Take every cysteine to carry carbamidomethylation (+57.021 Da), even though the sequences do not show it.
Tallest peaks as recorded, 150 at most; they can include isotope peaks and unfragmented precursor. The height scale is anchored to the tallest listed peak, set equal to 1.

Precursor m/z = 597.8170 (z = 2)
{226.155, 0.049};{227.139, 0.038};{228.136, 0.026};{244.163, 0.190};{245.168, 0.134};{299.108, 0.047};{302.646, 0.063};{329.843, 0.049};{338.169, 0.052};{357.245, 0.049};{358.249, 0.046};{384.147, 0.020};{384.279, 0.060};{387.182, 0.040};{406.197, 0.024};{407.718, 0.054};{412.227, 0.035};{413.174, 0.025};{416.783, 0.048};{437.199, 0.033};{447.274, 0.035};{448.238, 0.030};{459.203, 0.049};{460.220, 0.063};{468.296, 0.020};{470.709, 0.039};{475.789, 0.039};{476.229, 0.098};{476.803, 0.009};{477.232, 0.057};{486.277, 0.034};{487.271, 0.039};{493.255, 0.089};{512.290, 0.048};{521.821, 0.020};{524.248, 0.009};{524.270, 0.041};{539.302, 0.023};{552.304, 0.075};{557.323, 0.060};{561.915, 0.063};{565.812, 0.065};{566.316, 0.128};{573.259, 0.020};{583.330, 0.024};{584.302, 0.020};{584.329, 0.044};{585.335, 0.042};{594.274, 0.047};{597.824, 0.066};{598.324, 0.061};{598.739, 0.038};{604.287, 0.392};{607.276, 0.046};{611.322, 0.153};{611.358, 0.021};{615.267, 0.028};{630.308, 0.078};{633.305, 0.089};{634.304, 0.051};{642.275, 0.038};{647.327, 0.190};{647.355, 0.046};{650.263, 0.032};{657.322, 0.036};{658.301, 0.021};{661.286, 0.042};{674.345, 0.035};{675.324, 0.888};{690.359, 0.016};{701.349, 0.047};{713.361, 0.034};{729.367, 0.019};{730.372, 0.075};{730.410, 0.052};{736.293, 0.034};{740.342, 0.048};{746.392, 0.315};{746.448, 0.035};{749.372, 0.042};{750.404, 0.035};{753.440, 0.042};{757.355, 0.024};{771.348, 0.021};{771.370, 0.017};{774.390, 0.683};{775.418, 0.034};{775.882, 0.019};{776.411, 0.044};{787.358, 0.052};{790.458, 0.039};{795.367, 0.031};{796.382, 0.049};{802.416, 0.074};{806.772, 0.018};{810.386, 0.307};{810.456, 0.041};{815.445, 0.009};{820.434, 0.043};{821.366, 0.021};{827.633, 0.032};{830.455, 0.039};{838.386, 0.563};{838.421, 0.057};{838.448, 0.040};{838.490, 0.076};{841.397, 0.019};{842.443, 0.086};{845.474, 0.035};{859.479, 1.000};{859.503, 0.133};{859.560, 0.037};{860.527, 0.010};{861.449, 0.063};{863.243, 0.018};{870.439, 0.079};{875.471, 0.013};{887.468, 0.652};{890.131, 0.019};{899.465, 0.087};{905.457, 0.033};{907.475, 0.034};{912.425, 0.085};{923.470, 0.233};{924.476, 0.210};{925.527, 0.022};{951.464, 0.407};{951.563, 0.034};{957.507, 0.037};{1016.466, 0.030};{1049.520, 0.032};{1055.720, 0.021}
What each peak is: 244.16 is y2, 357.25 is y3, 790.46 is y7, 476.23 is b4, 604.29 is b5, 302.65 is b5²⁺, 675.32 is b6, 338.17 is b6²⁺, 838.39 is b7, 951.46 is b8, 226.16 is y2-H2O, 227.14 is y2-NH3, 387.18 is b3-H2O, 412.23 is b4-CH4SO, 459.20 is b4-NH3, 611.32 is b6-CH4SO, 657.32 is b6-H2O, 658.30 is b6-NH3, 774.39 is b7-CH4SO, 821.37 is b7-NH3, 887.47 is b8-CH4SO, 647.33 is a6, 810.39 is a7, 923.47 is a8, 477.23 is b4 13C, 924.48 is a8 13C
Interpretation: RM[Oxidation]TAQAYIPK
P(correct): 99%
Other possibilities: none in contention
PTMs: oxidation on M2
Molecular formula: C52H87N15O15S
Theoretical neutral mass: 1193.6227 Da
Precursor mass error: -2.7 ppm
Share of listed intensity explained: 49%
Cleavages seen: 6 of 9
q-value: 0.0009

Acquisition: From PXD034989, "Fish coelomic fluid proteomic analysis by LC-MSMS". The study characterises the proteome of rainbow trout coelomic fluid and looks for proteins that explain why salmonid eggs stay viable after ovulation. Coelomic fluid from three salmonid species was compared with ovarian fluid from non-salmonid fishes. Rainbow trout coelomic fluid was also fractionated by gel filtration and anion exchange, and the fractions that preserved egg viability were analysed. The protein sample was treated with trypsin for digestion. Recorded on timsTOF Pro.